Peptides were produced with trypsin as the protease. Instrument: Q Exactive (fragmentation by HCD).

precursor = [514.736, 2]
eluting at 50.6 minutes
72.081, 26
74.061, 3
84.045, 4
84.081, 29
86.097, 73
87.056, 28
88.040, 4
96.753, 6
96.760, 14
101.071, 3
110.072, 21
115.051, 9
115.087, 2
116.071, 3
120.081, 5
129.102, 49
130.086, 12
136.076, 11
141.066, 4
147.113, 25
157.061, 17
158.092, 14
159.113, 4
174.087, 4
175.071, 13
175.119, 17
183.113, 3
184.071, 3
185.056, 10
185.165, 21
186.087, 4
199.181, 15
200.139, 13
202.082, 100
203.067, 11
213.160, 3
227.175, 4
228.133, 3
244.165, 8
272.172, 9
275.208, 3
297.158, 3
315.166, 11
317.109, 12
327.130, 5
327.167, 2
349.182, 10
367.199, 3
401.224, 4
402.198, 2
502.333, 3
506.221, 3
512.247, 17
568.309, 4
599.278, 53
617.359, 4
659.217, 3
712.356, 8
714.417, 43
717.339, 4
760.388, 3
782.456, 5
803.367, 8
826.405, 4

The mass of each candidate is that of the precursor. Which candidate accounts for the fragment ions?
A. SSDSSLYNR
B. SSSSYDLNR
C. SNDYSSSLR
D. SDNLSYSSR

D

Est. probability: 99%
Explained peaks: 175.119 y1, 349.182 y3, 512.247 y4, 599.278 y5, 712.356 y6, 826.405 y7, 203.067 b2, 317.109 b3, 158.092 y1-NH3, 185.056 b2-H2O, 175.071 a2, 506.221 precursor-NH3 2+, 86.097 imm. L/I, 87.056 imm. N, 88.040 imm. D, 136.076 imm. Y
Probably co-isolated: SNLPDNLKK, charge 2, m/z 514.79; its peaks: 147.113 y1, 202.082 b2, 275.208 y2, 315.166 b3, 502.333 y4, 617.359 y5, 714.417 y6